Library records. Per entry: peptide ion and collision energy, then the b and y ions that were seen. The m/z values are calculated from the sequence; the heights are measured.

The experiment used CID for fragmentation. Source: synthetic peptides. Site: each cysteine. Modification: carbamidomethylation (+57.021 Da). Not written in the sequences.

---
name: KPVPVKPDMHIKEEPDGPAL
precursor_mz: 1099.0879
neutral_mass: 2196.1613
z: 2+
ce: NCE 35
peak_list:
  - [325.223, 3, "b3+"]
  - [357.213, 2, "y4+"]
  - [521.345, 4, "b5+"]
  - [569.293, 23, "y6+"]
  - [649.440, 8, "b6+"]
  - [685.902, 1, "b12++"]
  - [698.336, 3, "y7+"]
  - [750.424, 2, "b13++"]
  - [814.945, 7, "b14++"]
  - [827.378, 2, "y8+"]
  - [838.919, 2, "y15++"]
  - [861.519, 21, "b8+"]
  - [863.471, 3, "b15++"]
  - [920.985, 100, "b16++"]
  - [936.980, 43, "y17++"]
  - [949.496, 9, "b17++"]
  - [955.473, 15, "y9+"]
  - [986.514, 13, "y18++"]
  - [992.560, 4, "b9+"]
  - [998.022, 2, "b18++"]
  - [1033.541, 21, "b19++"]
  - [1035.040, 9, "y19++"]
  - [1068.557, 9, "y10+"]
  - [1129.619, 5, "b10+"]
  - [1205.616, 5, "y11+"]
  - [1242.703, 15, "b11+"]
  - [1336.657, 21, "y12+"]
  - [1370.798, 9, "b12+"]
  - [1499.840, 8, "b13+"]
  - [1548.736, 22, "y14+"]
  - [1628.883, 26, "b14+"]
  - [1676.831, 3, "y15+"]
  - [1840.963, 3, "b16+"]
  - [1872.952, 10, "y17+"]

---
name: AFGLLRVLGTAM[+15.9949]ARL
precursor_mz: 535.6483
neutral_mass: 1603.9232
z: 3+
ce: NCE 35
peak_list:
  - [219.113, 21, "b2+"]
  - [276.134, 9, "b3+"]
  - [288.203, 1, "y2+"]
  - [289.160, 3, "y5++"]
  - [329.705, 2, "b6++"]
  - [339.684, 5, "y6++"]
  - [359.240, 18, "y3+"]
  - [368.195, 5, "y7++"]
  - [379.240, 8, "b7++"]
  - [389.218, 13, "b4+"]
  - [424.737, 4, "y8++"]
  - [435.782, 36, "b8++"]
  - [464.292, 7, "b9++"]
  - [474.271, 4, "y9++"]
  - [502.302, 6, "b5+"]
  - [506.276, 31, "y4+"]
  - [514.816, 7, "b10++"]
  - [550.335, 4, "b11++"]
  - [552.321, 14, "y10++"]
  - [577.313, 9, "y5+"]
  - [608.863, 34, "y11++"]
  - [623.852, 8, "b12++"]
  - [658.404, 5, "b6+"]
  - [659.371, 3, "b13++"]
  - [665.405, 9, "y12++"]
  - [678.360, 5, "y6+"]
  - [693.916, 100, "y13++"]
  - [735.382, 39, "y7+"]
  - [737.422, 25, "b14++"]
  - [757.472, 11, "b7+"]
  - [767.450, 4, "y14++"]
  - [848.466, 2, "y8+"]
  - [870.556, 8, "b8+"]
  - [927.577, 3, "b9+"]

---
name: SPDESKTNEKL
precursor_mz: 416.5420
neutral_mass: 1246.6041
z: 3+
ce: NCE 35
peak_list:
  - [132.102, 2, "y1+"]
  - [185.092, 17, "b2+"]
  - [260.197, 4, "y2+"]
  - [300.119, 8, "b3+"]
  - [302.669, 4, "y5++"]
  - [322.648, 2, "b6++"]
  - [366.716, 4, "y6++"]
  - [373.172, 4, "b7++"]
  - [389.239, 6, "y3+"]
  - [410.232, 83, "y7++"]
  - [429.162, 8, "b4+"]
  - [474.753, 15, "y8++"]
  - [503.282, 4, "y4+"]
  - [516.194, 4, "b5+"]
  - [532.267, 100, "y9++"]
  - [558.762, 13, "b10++"]
  - [580.793, 32, "y10++"]
  - [604.330, 6, "y5+"]
  - [644.289, 4, "b6+"]

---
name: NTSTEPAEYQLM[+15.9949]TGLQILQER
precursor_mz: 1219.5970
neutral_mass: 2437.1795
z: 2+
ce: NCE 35
peak_list:
  - [432.220, 14, "y3+"]
  - [533.220, 3, "b5+"]
  - [545.304, 27, "y4+"]
  - [658.388, 26, "y5+"]
  - [659.363, 7, "y11++"]
  - [701.310, 3, "b7+"]
  - [786.447, 34, "y6+"]
  - [830.353, 6, "b8+"]
  - [899.531, 10, "y7+"]
  - [953.491, 100, "y16++"]
  - [956.552, 42, "y8+"]
  - [993.416, 7, "b9+"]
  - [1018.012, 10, "y17++"]
  - [1057.600, 49, "y9+"]
  - [1068.536, 8, "y18++"]
  - [1112.052, 16, "y19++"]
  - [1121.475, 11, "b10+"]
  - [1162.576, 7, "y20++"]
  - [1204.635, 31, "y10+"]
  - [1234.559, 5, "b11+"]
  - [1317.719, 44, "y11+"]
  - [1381.594, 12, "b12+"]
  - [1445.778, 32, "y12+"]
  - [1482.642, 5, "b13+"]
  - [1539.663, 2, "b14+"]
  - [1608.841, 35, "y13+"]
  - [1652.747, 7, "b15+"]
  - [1737.884, 10, "y14+"]
  - [1780.806, 6, "b16+"]
  - [1808.921, 3, "y15+"]
  - [1893.890, 8, "b17+"]
  - [1905.974, 36, "y16+"]

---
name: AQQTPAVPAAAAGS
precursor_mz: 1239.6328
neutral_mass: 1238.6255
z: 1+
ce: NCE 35
peak_list:
  - [526.262, 8, "b5+"]
  - [544.273, 100, "y7+"]
  - [643.341, 12, "y8+"]
  - [696.367, 49, "b7+"]
  - [714.378, 1, "y9+"]
  - [793.420, 5, "b8+"]
  - [811.431, 58, "y10+"]
  - [864.457, 11, "b9+"]
  - [912.479, 18, "y11+"]
  - [935.495, 22, "b10+"]
  - [1006.532, 43, "b11+"]
  - [1040.537, 9, "y12+"]
  - [1077.569, 58, "b12+"]
  - [1134.590, 80, "b13+"]
  - [1168.596, 4, "y13+"]

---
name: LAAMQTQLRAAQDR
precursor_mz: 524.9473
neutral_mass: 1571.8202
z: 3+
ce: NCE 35
peak_list:
  - [185.128, 7, "b2+"]
  - [256.166, 4, "b3+"]
  - [358.694, 3, "y6++"]
  - [387.206, 1, "b4+"]
  - [415.236, 3, "y7++"]
  - [479.265, 3, "y8++"]
  - [489.242, 2, "y4+"]
  - [507.282, 4, "b9++"]
  - [515.265, 4, "b5+"]
  - [560.279, 1, "y5+"]
  - [593.818, 23, "y10++"]
  - [659.338, 22, "y11++"]
  - [694.857, 100, "y12++"]
  - [699.862, 1, "b13++"]
  - [730.375, 18, "y13++"]

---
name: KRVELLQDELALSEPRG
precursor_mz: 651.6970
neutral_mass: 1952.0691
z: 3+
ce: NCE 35
peak_list:
  - [329.193, 33, "y3+"]
  - [370.245, 1, "b6++"]
  - [421.740, 2, "y8++"]
  - [434.274, 4, "b7++"]
  - [458.236, 19, "y4+"]
  - [486.261, 2, "y9++"]
  - [491.788, 14, "b8++"]
  - [513.314, 4, "b4+"]
  - [545.268, 62, "y5+"]
  - [556.309, 20, "b9++"]
  - [607.804, 2, "y11++"]
  - [612.851, 33, "b10++"]
  - [626.398, 12, "b5+"]
  - [658.352, 42, "y6+"]
  - [704.912, 100, "b12++"]
  - [720.888, 2, "y13++"]
  - [729.389, 49, "y7+"]
  - [739.482, 13, "b6+"]
  - [748.428, 43, "b13++"]
  - [812.949, 55, "b14++"]
  - [834.944, 1, "y15++"]
  - [842.473, 14, "y8+"]
  - [861.475, 1, "b15++"]
  - [867.541, 10, "b7+"]
  - [912.994, 5, "y16++"]
  - [939.526, 2, "b16++"]
  - [971.516, 6, "y9+"]
  - [982.568, 3, "b8+"]
  - [1086.543, 4, "y10+"]
  - [1111.611, 2, "b9+"]

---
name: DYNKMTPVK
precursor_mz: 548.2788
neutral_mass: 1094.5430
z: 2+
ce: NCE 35
peak_list:
  - [246.181, 2, "y2+"]
  - [261.121, 2, "b4++"]
  - [279.098, 7, "b2+"]
  - [288.165, 1, "y5++"]
  - [326.642, 2, "b5++"]
  - [343.234, 21, "y3+"]
  - [352.212, 1, "y6++"]
  - [377.165, 1, "b6++"]
  - [393.140, 6, "b3+"]
  - [409.234, 33, "y7++"]
  - [425.692, 4, "b7++"]
  - [444.282, 22, "y4+"]
  - [475.226, 7, "b8++"]
  - [490.765, 100, "y8++"]
  - [521.235, 14, "b4+"]
  - [575.322, 29, "y5+"]
  - [652.276, 7, "b5+"]
  - [703.417, 18, "y6+"]
  - [753.324, 21, "b6+"]
  - [817.460, 25, "y7+"]
  - [850.376, 2, "b7+"]
  - [949.445, 14, "b8+"]

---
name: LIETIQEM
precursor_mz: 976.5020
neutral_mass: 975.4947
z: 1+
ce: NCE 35
peak_list:
  - [356.218, 4, "b3+"]
  - [407.159, 15, "y3+"]
  - [457.266, 19, "b4+"]
  - [520.244, 7, "y4+"]
  - [570.350, 38, "b5+"]
  - [621.291, 14, "y5+"]
  - [698.408, 43, "b6+"]
  - [750.334, 15, "y6+"]
  - [827.451, 100, "b7+"]
  - [863.418, 1, "y7+"]

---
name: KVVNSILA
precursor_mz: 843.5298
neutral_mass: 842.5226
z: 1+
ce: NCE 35
peak_list:
  - [327.239, 2, "b3+"]
  - [441.282, 6, "b4+"]
  - [528.314, 6, "b5+"]
  - [616.366, 7, "y6+"]
  - [641.398, 81, "b6+"]
  - [754.482, 100, "b7+"]

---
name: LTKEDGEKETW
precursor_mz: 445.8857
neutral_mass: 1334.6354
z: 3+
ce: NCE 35
peak_list:
  - [205.097, 16, "y1+"]
  - [215.139, 7, "b2+"]
  - [294.155, 3, "b5++"]
  - [306.145, 3, "y2+"]
  - [375.177, 2, "y6++"]
  - [387.187, 5, "b7++"]
  - [472.277, 1, "b4+"]
  - [515.756, 6, "b9++"]
  - [561.259, 54, "y9++"]
  - [563.282, 9, "y4+"]
  - [566.280, 78, "b10++"]
  - [587.304, 4, "b5+"]
  - [611.783, 100, "y10++"]
  - [692.325, 2, "y5+"]
  - [749.346, 2, "y6+"]
  - [773.368, 3, "b7+"]